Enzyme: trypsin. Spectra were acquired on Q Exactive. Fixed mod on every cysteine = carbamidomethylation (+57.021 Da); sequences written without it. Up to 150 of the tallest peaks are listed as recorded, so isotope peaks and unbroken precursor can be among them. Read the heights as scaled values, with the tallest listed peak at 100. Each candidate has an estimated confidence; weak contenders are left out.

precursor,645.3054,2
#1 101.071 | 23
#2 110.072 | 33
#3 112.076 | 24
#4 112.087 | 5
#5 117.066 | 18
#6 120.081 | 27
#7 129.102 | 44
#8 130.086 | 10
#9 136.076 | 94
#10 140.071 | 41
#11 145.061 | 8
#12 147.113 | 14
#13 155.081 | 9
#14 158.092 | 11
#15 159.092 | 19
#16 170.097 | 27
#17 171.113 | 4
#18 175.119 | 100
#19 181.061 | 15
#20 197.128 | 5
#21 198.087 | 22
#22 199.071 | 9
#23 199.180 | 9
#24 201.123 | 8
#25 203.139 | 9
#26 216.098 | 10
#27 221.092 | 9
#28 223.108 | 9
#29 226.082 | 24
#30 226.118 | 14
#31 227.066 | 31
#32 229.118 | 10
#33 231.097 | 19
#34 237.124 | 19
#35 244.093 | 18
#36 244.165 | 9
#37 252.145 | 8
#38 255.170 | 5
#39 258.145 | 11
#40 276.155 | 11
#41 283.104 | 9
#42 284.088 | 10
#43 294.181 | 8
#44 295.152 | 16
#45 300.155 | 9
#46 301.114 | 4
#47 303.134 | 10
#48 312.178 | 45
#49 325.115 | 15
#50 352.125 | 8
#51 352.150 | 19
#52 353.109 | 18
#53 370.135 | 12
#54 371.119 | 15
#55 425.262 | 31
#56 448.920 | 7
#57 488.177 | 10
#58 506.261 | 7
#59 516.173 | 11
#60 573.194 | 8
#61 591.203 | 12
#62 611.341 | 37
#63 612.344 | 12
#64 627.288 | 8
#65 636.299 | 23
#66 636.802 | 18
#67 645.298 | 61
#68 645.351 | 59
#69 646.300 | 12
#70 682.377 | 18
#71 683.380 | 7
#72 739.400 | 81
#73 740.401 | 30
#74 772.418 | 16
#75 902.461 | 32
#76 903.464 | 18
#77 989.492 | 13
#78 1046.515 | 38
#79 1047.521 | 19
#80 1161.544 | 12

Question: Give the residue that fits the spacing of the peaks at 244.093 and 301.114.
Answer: Gap: 57.021 | Match: glycine (G) | Residue mass: 57.021

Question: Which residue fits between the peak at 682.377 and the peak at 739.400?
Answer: Difference 57.023, in line with glycine (G) (residue mass 57.021).

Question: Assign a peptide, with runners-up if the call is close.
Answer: QDGSYGAWLHR (secure)

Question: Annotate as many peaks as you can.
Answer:
m/z 101.071: a1
m/z 110.072: imm. H
m/z 112.087: imm. R-NH3
m/z 117.066: internal-GS-CO
m/z 136.076: imm. Y
m/z 145.061: internal-GS
m/z 158.092: y1-NH3
m/z 159.092: imm. W
m/z 175.119: y1
m/z 216.098: a2
m/z 221.092: internal-YG
m/z 226.082: b2-H2O
m/z 227.066: b2-NH3
m/z 244.093: b2
m/z 283.104: b3-H2O
m/z 284.088: b3-NH3
m/z 295.152: y2-NH3
m/z 301.114: b3
m/z 312.178: y2
m/z 370.135: b4-H2O
m/z 371.119: b4-NH3
m/z 425.262: y3
m/z 591.203: b6-NH3
m/z 611.341: y4
m/z 612.344: y4+i
m/z 636.299: precursor-H2O^2
m/z 636.802: precursor-H2O^2+i
m/z 682.377: y5
m/z 683.380: y5+i
m/z 739.400: y6
m/z 740.401: y6+i
m/z 902.461: y7
m/z 903.464: y7+i
m/z 989.492: y8
m/z 1046.515: y9
m/z 1047.521: y9+i
m/z 1161.544: y10

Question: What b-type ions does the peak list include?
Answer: b2 and b3.

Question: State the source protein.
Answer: C4a anaphylatoxin (LOC100059239, A0A9L0R7H5), residues 1062 to 1072.